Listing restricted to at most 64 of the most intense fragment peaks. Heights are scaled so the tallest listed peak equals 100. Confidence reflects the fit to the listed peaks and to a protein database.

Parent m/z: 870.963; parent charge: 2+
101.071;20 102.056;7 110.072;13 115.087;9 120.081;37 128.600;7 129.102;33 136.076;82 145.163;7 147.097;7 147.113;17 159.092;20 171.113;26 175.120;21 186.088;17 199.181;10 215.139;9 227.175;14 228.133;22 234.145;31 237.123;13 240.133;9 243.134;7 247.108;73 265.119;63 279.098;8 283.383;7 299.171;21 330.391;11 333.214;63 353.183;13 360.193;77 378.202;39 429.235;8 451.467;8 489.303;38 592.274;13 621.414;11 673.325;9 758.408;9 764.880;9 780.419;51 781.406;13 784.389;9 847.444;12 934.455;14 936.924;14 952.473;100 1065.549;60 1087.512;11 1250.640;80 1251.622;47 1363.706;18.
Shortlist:
#1 YTILGQLGDGSFGVVSK - 0.99
PTMs: none; Calculated monoisotopic mass: 1739.9094 Da; Bond coverage: 10 of 16; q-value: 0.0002; Measured neutral mass: 1739.911 Da
Matched peaks: 147.113 y1 +K, 234.145 y2 +S, 333.214 y3 +V, 489.303 y5 +GV, 780.419 y8 +GSF, 952.473 y10 +GD, 1065.549 y11 +L, 1250.640 y13 +GQ, 265.119 b2 +YT, 378.202 b3 +I, 129.102 y1-H2O, 934.455 y10-H2O, 247.108 b2-H2O, 360.193 b3-H2O, 237.123 a2, 171.113 internal LG, 186.088 internal GQ, 199.181 internal IL-CO, 215.139 internal TI, 227.175 internal IL, 299.171 internal LGQ, 101.071 imm(Q), 120.081 imm(F), 136.076 imm(Y)

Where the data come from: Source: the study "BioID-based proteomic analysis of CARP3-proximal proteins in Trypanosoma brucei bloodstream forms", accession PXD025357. Material from Trypanosoma brucei was analysed. Experimental condition: material: cells; time: bloodstream form. The proteins underwent trypsin digestion. Tandem mass spectra were obtained on Q Exactive. The software merged each recognised isotope cluster into one peak at charge 1.